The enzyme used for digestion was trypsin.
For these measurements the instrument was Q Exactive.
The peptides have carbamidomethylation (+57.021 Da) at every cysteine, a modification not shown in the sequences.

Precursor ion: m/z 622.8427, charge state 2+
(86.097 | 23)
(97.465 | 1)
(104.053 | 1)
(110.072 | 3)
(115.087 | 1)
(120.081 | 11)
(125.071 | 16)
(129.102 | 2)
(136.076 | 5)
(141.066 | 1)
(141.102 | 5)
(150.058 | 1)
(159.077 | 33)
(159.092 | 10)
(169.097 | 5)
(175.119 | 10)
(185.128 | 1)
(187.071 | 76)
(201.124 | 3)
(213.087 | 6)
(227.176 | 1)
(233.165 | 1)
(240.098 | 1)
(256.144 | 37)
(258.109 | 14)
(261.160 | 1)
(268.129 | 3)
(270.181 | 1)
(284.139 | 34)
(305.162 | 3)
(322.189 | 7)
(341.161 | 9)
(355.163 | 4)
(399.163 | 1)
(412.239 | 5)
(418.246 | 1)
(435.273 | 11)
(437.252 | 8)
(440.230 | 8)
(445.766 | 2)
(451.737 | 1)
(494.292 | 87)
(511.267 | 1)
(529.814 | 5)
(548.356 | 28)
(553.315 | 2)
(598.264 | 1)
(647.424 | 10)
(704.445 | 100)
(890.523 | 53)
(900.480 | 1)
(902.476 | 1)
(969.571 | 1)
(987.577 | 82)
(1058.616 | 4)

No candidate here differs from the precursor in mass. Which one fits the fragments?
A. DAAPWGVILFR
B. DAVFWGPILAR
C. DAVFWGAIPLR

A, i.e. DAAPWGVILFR. Counting the matched b and y ions gives 16 for A, 4 for B and 4 for C.

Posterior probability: 99%
Annotated peaks: {"imm L/I": 86.10, "imm F": 120.08, "AP-CO internal": 141.10, "a2": 159.08, "imm W": 159.09, "AP internal": 169.10, "y1": 175.12, "b2": 187.07, "IL internal": 227.18, "LF-CO internal": 233.17, "b3-H2O": 240.10, "PW-CO internal": 256.14, "b3": 258.11, "LF internal": 261.16, "GVI internal": 270.18, "PW internal": 284.14, "y2-NH3": 305.16, "y2": 322.19, "PWG internal": 341.16, "b4": 355.16, "y3-NH3": 418.25, "y3": 435.27, "y7-NH3++": 437.25, "PWGV internal": 440.23, "y7++": 445.77, "y8++": 494.29, "y9++": 529.81, "y4": 548.36, "PWGVI internal": 553.32, "b6": 598.26, "y5": 647.42, "y6": 704.45, "y7": 890.52, "y8": 987.58, "y9": 1058.62}